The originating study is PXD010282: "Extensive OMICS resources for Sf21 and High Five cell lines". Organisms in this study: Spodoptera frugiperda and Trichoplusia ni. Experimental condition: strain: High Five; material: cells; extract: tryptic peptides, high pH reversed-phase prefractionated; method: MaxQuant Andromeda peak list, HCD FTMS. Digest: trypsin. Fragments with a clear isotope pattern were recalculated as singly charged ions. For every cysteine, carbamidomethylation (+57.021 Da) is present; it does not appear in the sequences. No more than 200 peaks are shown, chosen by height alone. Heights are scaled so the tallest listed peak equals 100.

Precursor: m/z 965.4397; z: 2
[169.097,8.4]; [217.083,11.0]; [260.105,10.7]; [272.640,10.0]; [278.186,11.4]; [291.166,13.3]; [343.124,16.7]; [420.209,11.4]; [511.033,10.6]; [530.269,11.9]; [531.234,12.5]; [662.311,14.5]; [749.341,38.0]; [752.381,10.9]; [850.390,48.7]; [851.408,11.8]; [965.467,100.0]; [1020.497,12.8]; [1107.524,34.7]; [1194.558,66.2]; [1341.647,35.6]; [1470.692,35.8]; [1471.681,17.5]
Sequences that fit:
1) SESGVEFSSGITSNQESGK 0.99
PTMs: none
Monoisotopic mass: 1928.8599 Da
Share of listed intensity explained: 63%
Bond coverage: 11 of 18
Protein match: Voltage-dependent anion-selective channel-like isoform X1 (LOC113507651, A0A7E5WZN8)
Location: 121-139
Measured neutral mass: 1928.865 Da
Order not shown by the fragments: S1-E2, S3-V5, G10-I11, N14-Q15, S17-K19
Fragment ions: 217.083 = b2; 291.166 = y3; 343.124 = b4-H2O; 420.209 = y4; 531.234 = y5-NH3; 662.311 = y6; 749.341 = y7; 850.390 = y8; 1020.497 = y10; 1107.524 = y11; 1194.558 = y12; 1341.647 = y13; 1470.692 = y14